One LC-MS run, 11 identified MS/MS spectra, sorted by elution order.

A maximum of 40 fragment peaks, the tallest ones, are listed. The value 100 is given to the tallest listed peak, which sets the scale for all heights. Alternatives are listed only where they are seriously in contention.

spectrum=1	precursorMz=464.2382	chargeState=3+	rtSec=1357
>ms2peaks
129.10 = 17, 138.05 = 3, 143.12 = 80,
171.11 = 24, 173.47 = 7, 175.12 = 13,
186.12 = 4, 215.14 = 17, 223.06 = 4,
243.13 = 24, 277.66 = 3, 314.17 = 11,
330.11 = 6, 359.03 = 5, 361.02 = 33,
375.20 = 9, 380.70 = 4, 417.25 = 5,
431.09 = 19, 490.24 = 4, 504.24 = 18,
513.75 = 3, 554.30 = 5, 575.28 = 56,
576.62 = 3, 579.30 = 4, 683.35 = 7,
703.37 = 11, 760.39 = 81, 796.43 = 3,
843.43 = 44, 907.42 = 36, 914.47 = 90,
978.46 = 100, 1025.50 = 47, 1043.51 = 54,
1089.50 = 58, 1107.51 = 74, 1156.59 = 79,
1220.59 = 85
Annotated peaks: a2 (143.12) | b2 (171.11) | y1 (175.12) | internal GK (186.12) | internal IE-CO (215.14) | internal IE (243.13) | internal IEA (314.17) | y3 (375.20) | y7^2+ (380.70) | y4 (504.24) | y5 (575.28) | y6 (703.37) | y7 (760.39) | y8-CH4SO (843.43) | y8 (907.42) | y9-CH4SO (914.47) | y9 (978.46) | y10-CH4SO (1043.51) | y10-H2O (1089.50) | y10 (1107.51) | y11-CH4SO (1156.59) | y11 (1220.59)
Leading candidate: AVIEAM[Oxidation]GKAEAER
Conf.: 99%
Modified residues: oxidation on M6; Mass error: +0.4 ppm; Residues the ladder does not order: A1-V2, A11-E12
Another precursor seems to contribute: KKDQDKTDTLEHELR, charge 4, m/z 464.74; its peaks: y3 (417.25) | y4 (554.30) | y5 (683.35) | y6 (796.43)

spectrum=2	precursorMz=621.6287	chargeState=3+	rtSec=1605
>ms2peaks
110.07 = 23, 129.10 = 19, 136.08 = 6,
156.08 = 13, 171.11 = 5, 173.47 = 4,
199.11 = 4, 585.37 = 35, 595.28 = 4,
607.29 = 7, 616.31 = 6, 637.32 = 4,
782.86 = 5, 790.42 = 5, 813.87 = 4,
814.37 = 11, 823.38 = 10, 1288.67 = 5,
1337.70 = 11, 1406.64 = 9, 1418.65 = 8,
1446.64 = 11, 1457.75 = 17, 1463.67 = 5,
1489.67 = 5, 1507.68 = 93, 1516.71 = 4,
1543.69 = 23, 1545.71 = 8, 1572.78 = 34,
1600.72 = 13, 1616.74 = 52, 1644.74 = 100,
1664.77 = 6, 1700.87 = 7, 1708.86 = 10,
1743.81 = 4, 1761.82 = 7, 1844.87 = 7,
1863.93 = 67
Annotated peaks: imm(H) (110.07) | imm(Y) (136.08) | a2 (171.11) | b2 (199.11) | b14-H2O^2+ (813.87) | b13-H2O (1489.67) | b13 (1507.68) | y13-H2O (1545.71) | a14 (1616.74) | b14 (1644.74) | y14 (1664.77) | b15 (1743.81) | y15 (1761.82)
Leading candidate: TPTEKDEYACRVNHVT
Conf.: 90%
Modified residues: none; Mass error: +0.8 ppm; Residues the ladder does not order: T3-N13

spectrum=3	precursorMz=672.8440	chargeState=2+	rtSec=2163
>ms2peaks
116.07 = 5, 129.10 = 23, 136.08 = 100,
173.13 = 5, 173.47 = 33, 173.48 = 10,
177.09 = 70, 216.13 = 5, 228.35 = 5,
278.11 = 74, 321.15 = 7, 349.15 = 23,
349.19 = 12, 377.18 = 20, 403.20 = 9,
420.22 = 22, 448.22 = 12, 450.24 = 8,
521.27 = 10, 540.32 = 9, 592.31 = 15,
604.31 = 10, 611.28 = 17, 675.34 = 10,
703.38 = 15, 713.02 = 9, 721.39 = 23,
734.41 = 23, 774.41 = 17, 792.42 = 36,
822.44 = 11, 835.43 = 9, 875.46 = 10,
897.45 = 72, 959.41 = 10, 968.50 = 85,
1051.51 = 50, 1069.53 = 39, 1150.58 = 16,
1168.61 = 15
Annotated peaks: imm(Y) (136.08) | y2 (177.09) | internal SK (216.13) | b3 (278.11) | a4 (349.19) | b4 (377.18) | a5 (420.22) | b5 (448.22) | internal AYSK (450.24) | b6 (611.28) | y8 (734.41) | b9 (897.45) | b10 (968.50) | b11-H2O (1051.51) | b11 (1069.53) | b12-H2O (1150.58) | b12 (1168.61)
Leading candidate: GGYVAYSKAATVTG
Conf.: 99%
Modified residues: none; Mass error: +1.0 ppm; Residues the ladder does not order: G1-Y3, S7-A9, T13-G14

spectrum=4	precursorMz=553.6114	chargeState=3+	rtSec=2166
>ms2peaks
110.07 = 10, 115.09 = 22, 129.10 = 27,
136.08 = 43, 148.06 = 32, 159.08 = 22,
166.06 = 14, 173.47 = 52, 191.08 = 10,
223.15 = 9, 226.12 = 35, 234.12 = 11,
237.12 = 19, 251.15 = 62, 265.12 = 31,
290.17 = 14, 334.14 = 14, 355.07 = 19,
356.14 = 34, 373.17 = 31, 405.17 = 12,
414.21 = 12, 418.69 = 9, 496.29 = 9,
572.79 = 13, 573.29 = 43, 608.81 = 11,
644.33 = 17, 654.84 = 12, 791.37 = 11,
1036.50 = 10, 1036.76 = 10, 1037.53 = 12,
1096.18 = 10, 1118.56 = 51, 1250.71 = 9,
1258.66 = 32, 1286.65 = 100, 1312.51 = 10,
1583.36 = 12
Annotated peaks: imm(H) (110.07) | imm(Y) (136.08) | y1 (148.06) | a2 (223.15) | internal PQ (226.12) | b2 (251.15) | y3-NH3 (356.14) | y3 (373.17) | b3 (414.21) | b6 (791.37) | b10 (1118.56) | a12 (1258.66) | b12 (1286.65)
Leading candidate: LHYETFGKAAPAPQE
Conf.: 90%
Modified residues: none; Mass error: +1.4 ppm; Residues the ladder does not order: L1-H2, E4-F6, G7-A10, P11-A12, P13-Q14

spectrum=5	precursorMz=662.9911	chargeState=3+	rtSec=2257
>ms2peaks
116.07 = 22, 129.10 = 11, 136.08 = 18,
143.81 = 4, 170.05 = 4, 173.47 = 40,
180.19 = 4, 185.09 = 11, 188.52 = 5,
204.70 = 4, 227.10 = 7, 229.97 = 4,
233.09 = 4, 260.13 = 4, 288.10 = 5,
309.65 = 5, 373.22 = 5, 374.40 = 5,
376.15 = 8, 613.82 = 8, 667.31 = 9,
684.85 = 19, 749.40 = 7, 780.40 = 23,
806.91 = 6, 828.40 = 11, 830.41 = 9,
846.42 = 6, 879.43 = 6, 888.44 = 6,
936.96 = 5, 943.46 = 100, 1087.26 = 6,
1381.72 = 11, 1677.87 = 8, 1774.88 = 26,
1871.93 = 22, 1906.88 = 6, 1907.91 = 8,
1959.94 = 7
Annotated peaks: y1 (116.07) | imm(Y) (136.08) | a2 (185.09) | y2-H2O (227.10) | b3 (376.15) | y5 (667.31) | y11^2+ (684.85) | y6 (780.40) | y14-NH3^2+ (879.43) | y7 (943.46) | y14 (1774.88) | y15 (1871.93)
Leading candidate: DPYDKPNTIYIERHEP
Conf.: 99%
Modified residues: none; Mass error: +1.6 ppm; Residues the ladder does not order: D4-K5, P6-I9, E12-E15

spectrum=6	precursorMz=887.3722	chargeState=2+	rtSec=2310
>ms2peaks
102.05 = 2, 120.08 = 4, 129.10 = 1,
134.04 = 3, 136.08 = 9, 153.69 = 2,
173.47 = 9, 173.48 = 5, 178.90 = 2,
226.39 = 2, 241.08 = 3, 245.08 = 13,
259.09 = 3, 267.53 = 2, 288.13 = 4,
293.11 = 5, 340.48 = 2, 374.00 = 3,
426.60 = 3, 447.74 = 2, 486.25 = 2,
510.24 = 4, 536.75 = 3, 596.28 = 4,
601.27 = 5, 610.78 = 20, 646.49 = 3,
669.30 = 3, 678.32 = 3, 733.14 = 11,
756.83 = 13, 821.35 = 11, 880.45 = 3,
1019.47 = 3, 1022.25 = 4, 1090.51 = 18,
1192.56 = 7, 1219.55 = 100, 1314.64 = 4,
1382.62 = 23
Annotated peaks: imm(E) (102.05) | imm(F) (120.08) | y1 (134.04) | imm(Y) (136.08) | internal EE-H2O (241.08) | y2-H2O (245.08) | internal EE (259.09) | b3-H2O (288.13) | internal EY (293.11) | b9^2+ (510.24) | b10-H2O^2+ (536.75) | b11-H2O^2+ (601.27) | b9 (1019.47) | b10 (1090.51) | b11 (1219.55) | b12 (1382.62)
Leading candidate: GTFAHRDFSAEYEED
Conf.: 90%
Modified residues: none; Mass error: +1.1 ppm; Residues the ladder does not order: G1-S9

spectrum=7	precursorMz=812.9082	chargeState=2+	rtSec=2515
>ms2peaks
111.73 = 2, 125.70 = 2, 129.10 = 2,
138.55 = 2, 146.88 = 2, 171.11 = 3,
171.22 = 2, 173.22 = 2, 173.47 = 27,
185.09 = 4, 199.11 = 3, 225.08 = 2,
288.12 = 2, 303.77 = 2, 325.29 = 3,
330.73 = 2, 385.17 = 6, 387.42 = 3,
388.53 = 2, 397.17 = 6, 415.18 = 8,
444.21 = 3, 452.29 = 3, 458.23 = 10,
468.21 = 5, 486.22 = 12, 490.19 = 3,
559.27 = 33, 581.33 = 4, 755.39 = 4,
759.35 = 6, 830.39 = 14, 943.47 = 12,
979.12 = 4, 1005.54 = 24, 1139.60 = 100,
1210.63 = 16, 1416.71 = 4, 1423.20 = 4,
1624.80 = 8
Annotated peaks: y1-H2O (129.10) | a2 (171.11) | internal PS (185.09) | b2 (199.11) | internal SEA (288.12) | internal PSEA (385.17) | b4-H2O (397.17) | b4 (415.18) | y4-H2O (444.21) | internal PVLAA (452.29) | a5 (458.23) | b5-H2O (468.21) | b5 (486.22) | y5 (559.27) | internal PVLAAE (581.33) | y7 (759.35) | y8 (830.39) | y9 (943.47) | y11 (1139.60) | y12 (1210.63) | precursor (1624.80)
Leading candidate: TPSEAPVLAAEPEADK
Conf.: 90%
Modified residues: none; Mass error: +1.6 ppm; Residues the ladder does not order: T1-P2, S3-E4, P6-V7, A10-E11, P12-K16

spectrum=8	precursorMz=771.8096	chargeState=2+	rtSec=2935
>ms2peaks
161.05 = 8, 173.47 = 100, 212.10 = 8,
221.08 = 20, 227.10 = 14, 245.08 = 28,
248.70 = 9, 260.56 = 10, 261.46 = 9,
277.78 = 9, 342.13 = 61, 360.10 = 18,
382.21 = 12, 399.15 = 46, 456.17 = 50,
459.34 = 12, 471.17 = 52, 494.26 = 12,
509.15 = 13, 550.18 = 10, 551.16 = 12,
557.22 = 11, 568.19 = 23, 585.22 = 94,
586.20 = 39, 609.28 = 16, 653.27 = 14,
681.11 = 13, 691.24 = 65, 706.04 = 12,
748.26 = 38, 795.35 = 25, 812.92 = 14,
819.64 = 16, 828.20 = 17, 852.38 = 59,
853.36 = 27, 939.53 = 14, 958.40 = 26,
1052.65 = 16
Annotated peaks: b2 (212.10) | y2 (221.08) | internal PED (342.13) | internal DED (360.10) | internal GPED (399.15) | b4 (456.17) | internal PEDE (471.17) | internal PLGPE (494.26) | a5 (557.22) | b5-NH3 (568.19) | b5 (585.22) | internal PEDED (586.20) | internal PLGPED (609.28) | y6 (691.24) | y7 (748.26) | b7 (795.35) | b8 (852.38) | y9 (958.40)
Leading candidate: NPEDEPLGPEDEDS
Conf.: 90%
Modified residues: none; Mass error: +2.7 ppm; Residues the ladder does not order: N1-P2, E3-D4, P6-L7, P9-E12, D13-S14

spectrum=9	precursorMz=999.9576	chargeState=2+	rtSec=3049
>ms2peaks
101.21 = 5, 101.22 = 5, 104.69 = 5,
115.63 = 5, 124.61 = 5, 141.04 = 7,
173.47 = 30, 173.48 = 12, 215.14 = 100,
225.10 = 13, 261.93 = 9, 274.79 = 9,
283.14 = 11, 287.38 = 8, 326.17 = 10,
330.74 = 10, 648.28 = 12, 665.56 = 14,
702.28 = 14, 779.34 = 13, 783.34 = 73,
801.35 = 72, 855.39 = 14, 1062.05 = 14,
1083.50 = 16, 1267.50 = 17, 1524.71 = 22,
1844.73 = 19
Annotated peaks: y2 (215.14) | b2 (225.10) | y3-H2O (326.17) | b13-H2O^2+ (648.28) | b7 (702.28) | b8-H2O (783.34) | b8 (801.35) | b11 (1083.50)
Leading candidate: HSFGADSVPANTENEVEPV
Conf.: 90%
Modified residues: none; Mass error: +2.0 ppm; Residues the ladder does not order: H1-S2, F3-S7, P9-N11, T12-E17, P18-V19

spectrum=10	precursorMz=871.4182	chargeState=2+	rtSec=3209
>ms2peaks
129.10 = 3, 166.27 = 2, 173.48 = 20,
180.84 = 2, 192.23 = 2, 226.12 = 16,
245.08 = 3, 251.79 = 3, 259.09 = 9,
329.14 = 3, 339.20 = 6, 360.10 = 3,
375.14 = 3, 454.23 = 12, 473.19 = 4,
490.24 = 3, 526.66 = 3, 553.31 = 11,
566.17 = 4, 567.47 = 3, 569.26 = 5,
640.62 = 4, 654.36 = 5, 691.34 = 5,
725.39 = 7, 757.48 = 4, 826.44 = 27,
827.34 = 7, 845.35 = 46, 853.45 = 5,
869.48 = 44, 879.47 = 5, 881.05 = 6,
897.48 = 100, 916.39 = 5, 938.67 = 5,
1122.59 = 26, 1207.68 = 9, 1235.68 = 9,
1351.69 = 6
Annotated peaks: internal PQ (226.12) | internal DE (245.08) | y2-H2O (259.09) | internal PQL (339.20) | internal DDE (360.10) | internal PQLD (454.23) | internal LDDE (473.19) | b5 (553.31) | internal PQLDD (569.26) | b6 (654.36) | b7 (725.39) | b8 (826.44) | y7-H2O (827.34) | y7 (845.35) | a9 (869.48) | b9-H2O (879.47) | b9 (897.48) | y8 (916.39) | b11 (1122.59) | a12 (1207.68) | b12 (1235.68)
Leading candidate: DRAPLTATAPQLDDEE
Conf.: 90%
Modified residues: none; Mass error: +3.0 ppm; Residues the ladder does not order: D1-L5, P10-Q11, D13-E16

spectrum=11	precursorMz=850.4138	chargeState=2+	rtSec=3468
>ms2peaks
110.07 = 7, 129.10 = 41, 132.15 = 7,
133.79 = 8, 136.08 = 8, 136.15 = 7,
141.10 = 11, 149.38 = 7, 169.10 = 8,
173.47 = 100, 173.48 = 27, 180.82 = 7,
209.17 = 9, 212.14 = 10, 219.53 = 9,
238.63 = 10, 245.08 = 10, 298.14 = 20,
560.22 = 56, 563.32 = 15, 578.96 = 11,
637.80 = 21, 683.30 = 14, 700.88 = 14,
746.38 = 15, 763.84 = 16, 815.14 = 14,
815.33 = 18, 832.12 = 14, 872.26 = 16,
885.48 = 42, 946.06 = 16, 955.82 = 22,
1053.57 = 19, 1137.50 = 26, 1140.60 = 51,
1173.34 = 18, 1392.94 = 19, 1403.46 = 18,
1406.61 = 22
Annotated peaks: a2 (141.10) | b2 (169.10) | y2-H2O (245.08) | internal PAE (298.14) | y5 (560.22) | b6 (563.32) | y8 (815.33) | b9 (885.48) | b11 (1053.57) | y11 (1137.50) | b12 (1140.60)
Leading candidate: APPPLSPPQPASPAEED
Conf.: 90%
Modified residues: none; Mass error: +1.7 ppm; Residues the ladder does not order: A1-P2, P3-S6, P7-Q9, P10-A11, P13-D17

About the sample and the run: Sampled organism(s): Homo sapiens. Cells lysed, HLA-DQ purified with anti-DQ antibody (SPV-L3), peptides eluted with acetic acid, RP-HPLC fractionated, concatenated fractions analysed by nanoLC on Orbitrap Fusion, data-dependent acquisition. Experimental condition: material: B lymphoblastoid cells (EBV-transformed), HLA-DQ8 immunopurified peptides; extract: anti-HLA-DQ immunoaffinity, acid elution. These are peptides measured without any protease digest. Instrument | Orbitrap Fusion.